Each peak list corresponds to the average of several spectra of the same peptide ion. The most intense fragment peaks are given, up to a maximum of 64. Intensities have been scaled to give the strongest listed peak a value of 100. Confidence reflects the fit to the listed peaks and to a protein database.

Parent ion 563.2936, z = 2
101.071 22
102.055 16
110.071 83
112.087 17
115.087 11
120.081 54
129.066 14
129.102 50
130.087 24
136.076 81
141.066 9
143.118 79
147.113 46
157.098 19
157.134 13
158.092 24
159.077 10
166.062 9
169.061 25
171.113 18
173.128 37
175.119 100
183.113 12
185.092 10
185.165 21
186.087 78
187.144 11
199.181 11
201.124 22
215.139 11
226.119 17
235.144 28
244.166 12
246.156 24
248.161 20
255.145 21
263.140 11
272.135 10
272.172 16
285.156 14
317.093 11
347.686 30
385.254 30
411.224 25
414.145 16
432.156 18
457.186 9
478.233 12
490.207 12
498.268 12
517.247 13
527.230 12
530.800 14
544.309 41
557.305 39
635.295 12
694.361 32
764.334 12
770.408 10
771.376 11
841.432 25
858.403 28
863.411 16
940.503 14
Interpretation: GQVFHGDIPR
Probability correct: 0.99
PTMs: none; Formula: C50H76N16O14; Theoretical neutral mass: 1124.5727 Da; Explained intensity: 40%; Bonds covered: 7 of 9; Protein match: PTS system glucose-specific EIICB component (ptsG, P69786); Protein's organism: Escherichia coli; Order not shown by the fragments: G1-Q2, G6-D7
Peaks accounted for:
175.119	y1
272.172	y2
385.254	y3
557.305	y5
694.361	y6
347.686	y6 2+
841.432	y7
940.503	y8
186.087	b2
285.156	b3
255.145	y2-NH3
169.061	b2-NH3
158.092	a2
457.186	int(FHGD)
101.071	imm(Q)
110.071	imm(H)
112.087	imm(R-NH3)
120.081	imm(F)

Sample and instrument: This sample is of Escherichia coli origin. Fragmented using HCD.